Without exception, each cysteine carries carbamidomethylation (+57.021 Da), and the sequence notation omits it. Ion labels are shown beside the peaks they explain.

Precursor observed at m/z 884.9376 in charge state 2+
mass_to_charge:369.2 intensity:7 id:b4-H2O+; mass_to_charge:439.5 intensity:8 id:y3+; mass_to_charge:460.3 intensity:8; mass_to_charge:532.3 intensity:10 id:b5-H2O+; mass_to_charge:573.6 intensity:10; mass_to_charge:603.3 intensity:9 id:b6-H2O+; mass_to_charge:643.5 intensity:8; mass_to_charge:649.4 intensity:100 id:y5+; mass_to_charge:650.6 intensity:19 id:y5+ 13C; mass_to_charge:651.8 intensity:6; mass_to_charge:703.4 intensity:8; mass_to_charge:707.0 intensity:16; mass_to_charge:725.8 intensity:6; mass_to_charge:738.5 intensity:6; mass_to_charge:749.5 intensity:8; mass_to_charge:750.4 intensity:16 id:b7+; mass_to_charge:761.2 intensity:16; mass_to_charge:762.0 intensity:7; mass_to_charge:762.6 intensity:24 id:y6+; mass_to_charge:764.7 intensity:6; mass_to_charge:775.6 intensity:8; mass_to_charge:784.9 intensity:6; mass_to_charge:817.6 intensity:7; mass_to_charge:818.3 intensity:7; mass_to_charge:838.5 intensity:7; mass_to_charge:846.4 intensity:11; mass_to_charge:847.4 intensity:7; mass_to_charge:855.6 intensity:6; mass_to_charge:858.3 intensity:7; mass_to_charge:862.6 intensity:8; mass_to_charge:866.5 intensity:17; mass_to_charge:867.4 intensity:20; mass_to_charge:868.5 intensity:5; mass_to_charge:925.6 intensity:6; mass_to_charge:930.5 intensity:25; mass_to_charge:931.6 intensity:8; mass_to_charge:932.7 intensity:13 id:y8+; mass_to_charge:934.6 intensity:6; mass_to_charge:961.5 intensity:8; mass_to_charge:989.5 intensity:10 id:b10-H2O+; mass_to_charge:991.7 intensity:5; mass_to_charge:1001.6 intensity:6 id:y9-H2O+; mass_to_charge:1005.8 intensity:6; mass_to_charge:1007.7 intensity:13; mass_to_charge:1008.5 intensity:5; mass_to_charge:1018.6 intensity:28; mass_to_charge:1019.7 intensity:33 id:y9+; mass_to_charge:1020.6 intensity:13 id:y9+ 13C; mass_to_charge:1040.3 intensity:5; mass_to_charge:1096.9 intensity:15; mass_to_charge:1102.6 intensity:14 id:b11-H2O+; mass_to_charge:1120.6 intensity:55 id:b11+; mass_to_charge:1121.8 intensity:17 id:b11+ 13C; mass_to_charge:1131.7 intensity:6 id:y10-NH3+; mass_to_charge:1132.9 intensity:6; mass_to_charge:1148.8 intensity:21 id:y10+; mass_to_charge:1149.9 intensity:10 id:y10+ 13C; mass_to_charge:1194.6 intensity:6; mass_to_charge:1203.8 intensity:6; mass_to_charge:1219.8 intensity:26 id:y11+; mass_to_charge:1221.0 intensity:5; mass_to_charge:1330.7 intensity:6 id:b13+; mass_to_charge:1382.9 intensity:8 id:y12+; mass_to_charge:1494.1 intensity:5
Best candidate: EEGAYAESGLIPLYEK (prob. 99%)
Calculated mass: 1767.8567 Da
Precursor error: +2.2 ppm
Explained intensity: 53%
Bonds covered: 8 of 15
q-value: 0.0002
Protein match: Succinyl-diaminopimelate desuccinylase (MXAN_6777, Q1CXH9)
Protein's organism: Myxococcus xanthus
Residues whose order the peaks leave open: E1-A4, G9-L10, P12-L13, Y14-K16

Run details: Species of origin: Myxococcus xanthus DK 1622. The sample: strain: DK1622; material: colony cells from interaction zone; medium: CTT agar (1.5%); pairing: wild type with wild type (non-boundary); genotype: wild type. The peptides result from digestion with trypsin. Instrument used: LTQ Orbitrap Velos. Fragmentation used: CID. Expect fragment mass errors of up to 0.5 m/z.